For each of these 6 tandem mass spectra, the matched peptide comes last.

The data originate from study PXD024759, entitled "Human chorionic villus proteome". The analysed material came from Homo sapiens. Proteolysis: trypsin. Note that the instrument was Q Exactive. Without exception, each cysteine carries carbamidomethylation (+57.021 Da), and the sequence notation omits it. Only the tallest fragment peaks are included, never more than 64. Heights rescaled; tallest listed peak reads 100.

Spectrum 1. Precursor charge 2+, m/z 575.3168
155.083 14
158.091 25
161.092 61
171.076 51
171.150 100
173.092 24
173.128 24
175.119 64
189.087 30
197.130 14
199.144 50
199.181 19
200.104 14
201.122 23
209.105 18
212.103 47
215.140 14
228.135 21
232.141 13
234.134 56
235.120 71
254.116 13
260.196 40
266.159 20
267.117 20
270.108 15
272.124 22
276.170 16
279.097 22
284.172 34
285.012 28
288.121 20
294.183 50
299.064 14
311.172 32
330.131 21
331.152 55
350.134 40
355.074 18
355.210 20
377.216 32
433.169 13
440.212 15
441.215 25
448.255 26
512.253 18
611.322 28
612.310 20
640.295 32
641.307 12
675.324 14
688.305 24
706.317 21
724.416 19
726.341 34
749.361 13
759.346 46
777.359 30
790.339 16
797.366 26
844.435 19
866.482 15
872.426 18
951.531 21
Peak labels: y2 +IK 260.196, b2 +HP 235.120, b6 706.317, b7 +A 777.359, b3-H2O 331.152, b6-H2O 688.305, b7-H2O 759.346, b8-H2O 872.426, a7 749.361
Hits:
* HPNVEEAIIK (prob. 0.90)
Mods: none; Molecular formula: C51H84N14O16; Mass error: +0.1 ppm

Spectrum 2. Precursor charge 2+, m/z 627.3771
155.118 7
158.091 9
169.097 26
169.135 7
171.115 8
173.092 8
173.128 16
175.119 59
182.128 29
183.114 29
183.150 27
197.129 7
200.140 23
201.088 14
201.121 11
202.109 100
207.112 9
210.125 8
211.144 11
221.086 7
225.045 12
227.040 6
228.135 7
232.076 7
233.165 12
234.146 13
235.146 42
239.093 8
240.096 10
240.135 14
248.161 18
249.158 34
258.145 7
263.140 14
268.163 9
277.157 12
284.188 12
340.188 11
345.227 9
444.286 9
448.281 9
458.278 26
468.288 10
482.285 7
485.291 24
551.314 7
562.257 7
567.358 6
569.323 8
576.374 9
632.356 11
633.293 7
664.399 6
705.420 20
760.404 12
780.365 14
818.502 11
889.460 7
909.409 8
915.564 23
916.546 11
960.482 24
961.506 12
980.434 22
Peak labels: y2 +SK 234.146, y4 +TI 448.281, y5 +K 576.374, y6 +E 705.420, y7 +I 818.502, y8 +P 915.564, y8(2+) 458.278, b2 +GL 171.115, b3 +P 268.163, y9-NH3(2+) 485.291
Hits:
* GLPAPIEKTISK (prob. 0.99)
Mods: none; Molecular formula: C57H100N14O17; Mass error: +0.4 ppm

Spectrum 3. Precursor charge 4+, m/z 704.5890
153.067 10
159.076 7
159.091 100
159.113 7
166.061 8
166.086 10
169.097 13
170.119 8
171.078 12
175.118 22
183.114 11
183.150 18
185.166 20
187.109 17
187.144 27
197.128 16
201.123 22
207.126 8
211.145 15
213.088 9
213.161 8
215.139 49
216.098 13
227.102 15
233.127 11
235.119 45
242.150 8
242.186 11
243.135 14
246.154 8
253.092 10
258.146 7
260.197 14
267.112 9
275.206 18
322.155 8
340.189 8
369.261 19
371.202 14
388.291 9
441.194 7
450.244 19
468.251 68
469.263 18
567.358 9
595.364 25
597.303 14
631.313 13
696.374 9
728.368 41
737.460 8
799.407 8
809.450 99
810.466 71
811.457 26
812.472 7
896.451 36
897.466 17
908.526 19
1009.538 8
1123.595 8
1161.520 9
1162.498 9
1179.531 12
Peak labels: y3 +HSK 371.202, y4 +P 468.251, y5 +Y 631.313, y6 +P 728.368, y7 +A 799.407, y8 +P 896.451, b2 +EI 243.135, b10 1179.531, y4-H2O 450.244, b10-H2O 1161.520, b10-NH3 1162.498, a2 215.139, immonium W 159.091
Hits:
* EIIQNGHEEEPLENTWPAPYPHSK (prob. 0.90)
Mods: none; Molecular formula: C126H183N33O41; Mass error: +0.7 ppm

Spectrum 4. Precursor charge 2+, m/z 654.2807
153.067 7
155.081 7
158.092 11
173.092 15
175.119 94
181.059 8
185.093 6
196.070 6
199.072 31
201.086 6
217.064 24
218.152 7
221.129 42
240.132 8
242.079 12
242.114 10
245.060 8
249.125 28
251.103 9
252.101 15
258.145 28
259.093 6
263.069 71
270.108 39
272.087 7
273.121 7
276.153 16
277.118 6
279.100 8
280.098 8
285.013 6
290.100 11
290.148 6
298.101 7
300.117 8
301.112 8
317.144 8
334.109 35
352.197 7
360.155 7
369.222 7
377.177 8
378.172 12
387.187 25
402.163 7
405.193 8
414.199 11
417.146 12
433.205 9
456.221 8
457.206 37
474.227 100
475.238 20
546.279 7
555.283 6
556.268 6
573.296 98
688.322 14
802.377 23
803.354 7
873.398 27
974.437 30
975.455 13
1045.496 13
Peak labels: y1 +R 175.119, y2 +D 290.148, y3 +S 377.177, y4 +P 474.227, y5 +V 573.296, y6 +D 688.322, y7 +N 802.377, y8 +A 873.398, y9 +T 974.437, y10 +A 1045.496, b2 +M[Oxidation]D 263.069, b3 +A 334.109, y1-NH3 158.092, y2-NH3 273.121, y3-NH3 360.155, y4-H2O 456.221, y4-NH3 457.206, y5-H2O 555.283, y5-NH3 556.268, b2-CH4SO 199.072, b2-H2O 245.060, b3-CH4SO 270.108, b4-H2O 417.146, internal AT-H2O 155.081, internal AT 173.092, internal PS 185.093, internal PSD 300.117, internal AND 301.112, internal TAND 402.163
Hits:
* M[Oxidation]DATANDVPSDR (prob. 0.99)
Mods: oxidation on M1; Molecular formula: C50H82N16O23S; Mass error: +0.7 ppm

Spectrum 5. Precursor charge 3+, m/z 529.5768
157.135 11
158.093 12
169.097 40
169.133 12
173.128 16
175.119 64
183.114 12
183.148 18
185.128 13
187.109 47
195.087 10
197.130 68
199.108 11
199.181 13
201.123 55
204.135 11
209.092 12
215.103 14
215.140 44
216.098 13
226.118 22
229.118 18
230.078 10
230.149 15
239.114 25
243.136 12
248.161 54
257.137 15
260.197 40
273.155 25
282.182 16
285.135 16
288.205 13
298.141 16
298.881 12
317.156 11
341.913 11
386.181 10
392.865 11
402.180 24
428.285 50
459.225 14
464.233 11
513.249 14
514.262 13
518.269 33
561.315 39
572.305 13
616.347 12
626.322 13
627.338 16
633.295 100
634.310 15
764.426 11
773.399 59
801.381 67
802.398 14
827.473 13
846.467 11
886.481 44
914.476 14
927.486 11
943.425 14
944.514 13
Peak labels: y2 +TK 248.161, y4 +TD 464.233, y8 943.425, b2 +EI 243.136, y2-H2O 230.149, a2 215.140
Hits:
* EIYTHFTCATDTK (prob. 0.90)
Mods: only the fixed ones; Molecular formula: C69H103N17O24S; Mass error: +0.2 ppm

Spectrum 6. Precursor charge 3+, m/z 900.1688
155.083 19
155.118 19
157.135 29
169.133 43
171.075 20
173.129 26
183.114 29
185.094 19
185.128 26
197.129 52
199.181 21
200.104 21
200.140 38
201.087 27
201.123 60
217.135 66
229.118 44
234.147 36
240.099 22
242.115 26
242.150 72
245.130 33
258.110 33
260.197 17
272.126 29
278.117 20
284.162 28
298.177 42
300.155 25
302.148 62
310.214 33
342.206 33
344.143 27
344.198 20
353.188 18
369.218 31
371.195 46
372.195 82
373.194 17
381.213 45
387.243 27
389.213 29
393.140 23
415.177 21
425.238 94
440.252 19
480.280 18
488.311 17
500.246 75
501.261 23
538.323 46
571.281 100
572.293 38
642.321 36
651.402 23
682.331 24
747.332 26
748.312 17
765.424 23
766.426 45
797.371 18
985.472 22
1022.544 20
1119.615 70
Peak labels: y2 +LK 260.197, y4 +DL 488.311, y6 +NY 765.424, y9 +GSI 1022.544, y10 +P 1119.615, b2 +IS 201.123, b2-H2O 183.114, b3-H2O 284.162, b4-H2O 371.195, a2 173.129
Hits:
* ISTSLPVLDLIDAIQPGSINYDLLK (prob. 0.90)
Mods: none; Molecular formula: C123H204N28O39; Mass error: +0.2 ppm